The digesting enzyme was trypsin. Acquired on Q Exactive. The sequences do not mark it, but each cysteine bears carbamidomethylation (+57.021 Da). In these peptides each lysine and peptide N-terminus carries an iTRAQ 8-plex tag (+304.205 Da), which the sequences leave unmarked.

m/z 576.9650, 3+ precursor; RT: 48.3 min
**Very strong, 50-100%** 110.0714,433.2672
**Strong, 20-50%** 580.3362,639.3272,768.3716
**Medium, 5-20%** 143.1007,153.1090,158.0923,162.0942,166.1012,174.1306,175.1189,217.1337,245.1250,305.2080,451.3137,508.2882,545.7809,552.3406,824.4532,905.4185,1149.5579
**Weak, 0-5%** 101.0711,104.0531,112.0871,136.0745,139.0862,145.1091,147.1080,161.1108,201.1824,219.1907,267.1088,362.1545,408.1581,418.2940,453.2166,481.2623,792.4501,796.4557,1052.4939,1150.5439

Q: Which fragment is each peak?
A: 110.0714 -> imm. H; 433.2672 -> b1; 768.3716 -> y6; 580.3362 -> b2; 639.3272 -> y5; 175.1189 -> y1; 824.4532 -> b4; 905.4185 -> y7; 552.3406 -> a2; 245.1250 -> y2-NH3; 158.0923 -> y1-NH3; 545.7809 -> b6^2; 1149.5579 -> y9; 508.2882 -> y4; 453.2166 -> y7^2; 1052.4939 -> y8; 267.1088 -> int HE; 481.2623 -> b5^2; 112.0871 -> imm. R-NH3; 101.0711 -> imm. Q; 104.0531 -> imm. M; 408.1581 -> int EMF

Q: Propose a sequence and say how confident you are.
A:
1. QFPFHEMFVSR [confident]

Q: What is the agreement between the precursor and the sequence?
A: -1.7 ppm, based on a calculated m/z of 576.9660.

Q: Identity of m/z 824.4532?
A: The peak at m/z 824.4532 comes from b4, that is, the first 4 residues (QFPF), charge 1+.